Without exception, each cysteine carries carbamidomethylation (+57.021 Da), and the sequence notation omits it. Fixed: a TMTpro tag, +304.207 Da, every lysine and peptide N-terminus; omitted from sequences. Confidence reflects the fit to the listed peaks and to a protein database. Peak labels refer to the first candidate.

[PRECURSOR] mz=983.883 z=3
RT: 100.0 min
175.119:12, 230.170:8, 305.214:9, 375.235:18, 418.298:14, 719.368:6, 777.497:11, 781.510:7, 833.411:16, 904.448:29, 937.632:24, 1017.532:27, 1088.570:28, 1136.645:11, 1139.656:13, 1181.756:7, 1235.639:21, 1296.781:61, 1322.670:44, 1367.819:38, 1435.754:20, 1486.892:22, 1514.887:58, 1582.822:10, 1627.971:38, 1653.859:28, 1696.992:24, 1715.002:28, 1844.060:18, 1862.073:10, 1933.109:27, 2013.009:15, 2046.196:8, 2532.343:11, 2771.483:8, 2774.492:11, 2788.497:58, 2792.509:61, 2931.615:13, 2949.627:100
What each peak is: 175.12 y1+ | 305.21 whole tag | 375.24 y3+ | 418.30 b1+ | 719.37 y6+ | 833.41 y7+ | 904.45 y8+ | 937.63 b3+ | 1017.53 y9+ | 1088.57 y10+ | 1181.76 b5+ | 1235.64 y11+ | 1296.78 b6+ | 1322.67 y12+ | 1367.82 b7+ | 1435.75 y13+ | 1486.89 a8+ | 1514.89 b8+ | 1582.82 y14+ | 1627.97 b9+ | 1653.86 y15+ | 1696.99 b10-H2O+ | 1715.00 b10+ | 1844.06 b11-H2O+ | 1862.07 b11+ | 1933.11 b12+ | 2013.01 y18+ | 2046.20 b13+ | 2532.34 y20+ | 2949.63 precursor+
Best hit: LSKPFDAFLSFALANTQDTVR
Est. probability: 99%
Also possible: none found
Matched intensity: 79%; Bond coverage: 15 of 20; Protein: DnaJ homolog subfamily C member 16 (Dnajc16, Q5FVM7); Residues: 395-415; Measured neutral mass: 2948.627 Da

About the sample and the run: Species of origin: Rattus norvegicus. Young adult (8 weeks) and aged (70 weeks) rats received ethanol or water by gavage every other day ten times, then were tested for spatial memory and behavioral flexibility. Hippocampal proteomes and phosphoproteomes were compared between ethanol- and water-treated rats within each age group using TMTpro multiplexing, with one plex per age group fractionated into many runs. The sample: material: hippocampus; time: aged (70 weeks old at start); tmt mix: ethanol gavage and water gavage rats; fraction: 3. Peptides were produced with trypsin as the protease. These spectra were measured on Q Exactive HF.